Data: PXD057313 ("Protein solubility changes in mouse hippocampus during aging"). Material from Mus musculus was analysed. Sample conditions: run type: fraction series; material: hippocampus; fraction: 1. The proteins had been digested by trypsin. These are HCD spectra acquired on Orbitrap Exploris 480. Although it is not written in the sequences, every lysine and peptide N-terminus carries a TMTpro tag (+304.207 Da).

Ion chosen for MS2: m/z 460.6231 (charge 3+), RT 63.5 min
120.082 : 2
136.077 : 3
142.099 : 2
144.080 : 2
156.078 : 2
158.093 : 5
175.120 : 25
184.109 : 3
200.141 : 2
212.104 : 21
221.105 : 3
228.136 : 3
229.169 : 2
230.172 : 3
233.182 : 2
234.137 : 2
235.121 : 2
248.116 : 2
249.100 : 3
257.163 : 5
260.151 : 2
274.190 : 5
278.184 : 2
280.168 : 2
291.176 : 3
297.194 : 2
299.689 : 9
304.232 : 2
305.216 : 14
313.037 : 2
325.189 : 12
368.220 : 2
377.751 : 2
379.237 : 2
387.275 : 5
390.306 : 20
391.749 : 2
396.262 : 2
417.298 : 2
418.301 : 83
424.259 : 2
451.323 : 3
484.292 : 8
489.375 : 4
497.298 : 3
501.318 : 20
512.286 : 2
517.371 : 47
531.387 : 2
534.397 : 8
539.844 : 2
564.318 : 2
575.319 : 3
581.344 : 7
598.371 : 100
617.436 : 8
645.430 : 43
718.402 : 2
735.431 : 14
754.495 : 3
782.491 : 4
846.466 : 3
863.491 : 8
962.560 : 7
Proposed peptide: LVQHPNIVR, confident
Calculated mass: 1378.8370 Da; Precursor error: +7.6 ppm; Backbone bonds with an ion: 8 of 8; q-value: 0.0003; Protein: SNF-related serine/threonine-protein kinase (Snrk, Q8VDU5); Residues: 69-77; Protein's organism: Mus musculus
Explained peaks:
y1-NH3 158.093
y1 175.120
int. PN-CO 184.109
int. VQ-CO 200.141
int. PN 212.104
int. VQ 228.136
int. HP 235.121
y2-NH3 257.163
y2 274.190
y5-NH3^2 291.176
y5^2 299.689
whole tag 305.216
int. PNI 325.189
y6^2 368.220
y3 387.275
a1 390.306
b4^2 391.749
b1 418.301
int. PNIV 424.259
y4-NH3 484.292
a2 489.375
b6^2 497.298
y4 501.318
b2 517.371
y5-NH3 581.344
y5 598.371
a3 617.436
b3 645.430
y6-NH3 718.402
y6 735.431
a4 754.495
b4 782.491
y7-NH3 846.466
y7 863.491
y8 962.560